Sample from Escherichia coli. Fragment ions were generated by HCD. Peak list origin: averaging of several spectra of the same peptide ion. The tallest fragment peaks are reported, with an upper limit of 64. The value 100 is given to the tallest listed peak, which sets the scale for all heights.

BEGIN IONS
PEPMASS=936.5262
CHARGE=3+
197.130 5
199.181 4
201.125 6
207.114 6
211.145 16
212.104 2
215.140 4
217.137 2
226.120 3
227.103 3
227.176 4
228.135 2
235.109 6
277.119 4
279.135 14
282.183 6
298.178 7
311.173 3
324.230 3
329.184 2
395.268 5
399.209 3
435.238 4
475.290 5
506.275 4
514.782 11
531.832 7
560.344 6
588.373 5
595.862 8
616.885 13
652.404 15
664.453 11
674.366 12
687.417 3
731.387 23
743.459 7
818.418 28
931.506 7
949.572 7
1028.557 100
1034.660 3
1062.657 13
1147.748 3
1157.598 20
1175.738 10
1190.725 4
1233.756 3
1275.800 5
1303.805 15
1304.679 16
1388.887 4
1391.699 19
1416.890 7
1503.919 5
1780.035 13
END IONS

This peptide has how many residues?
Number of residues: 27.

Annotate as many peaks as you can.
- y2 +PY, 279.135
- y3 +R, 435.238
- y4 +A, 506.275
- y6 +PA, 674.366
- y7 +G, 731.387
- y8 +S, 818.418
- y9 +L, 931.506
- y10 +P, 1028.557
- y10++, 514.782
- y11 +E, 1157.598
- y12 +F, 1304.679
- y13 +S, 1391.699
- b2 +LP, 211.145
- b3 +L, 324.230
- b4 +A, 395.268
- b6 +LR, 664.453
- b9 +PGM, 949.572
- b9++, 475.290
- b10 +L, 1062.657
- b10++, 531.832
- b11 +I, 1175.738
- b11++, 588.373
- b12++ +G, 616.885
- b13 +A, 1303.805
- b13++, 652.404
- b14 +L, 1416.890
- b15 +S, 1503.919
- b17 +FE, 1780.035
- b15-H2O++, 743.459
- a10, 1034.660
- a11, 1147.748
- a13, 1275.800
- a14, 1388.887
- LI-CO internal, 199.181
- LS internal, 201.125
- SF-CO internal, 207.114
- GPA internal, 226.120
- EP internal, 227.103
- LI internal, 227.176
- SF internal, 235.109
- FE internal, 277.119
- PLA internal, 282.183
- PLS internal, 298.178
- GALS internal, 329.184
- PGML internal, 399.209

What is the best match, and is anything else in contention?
#1 LPLALRPGMLIGALSFEPLSGPAARPY | 0.99

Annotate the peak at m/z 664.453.
The peak at m/z 664.453 is assigned to b6, which represents the first 6 residues (LPLALR), charge 1+.

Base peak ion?
The signal at m/z 1028.557 corresponds to y10, namely the last 10 residues (PLSGPAARPY), charge 1+.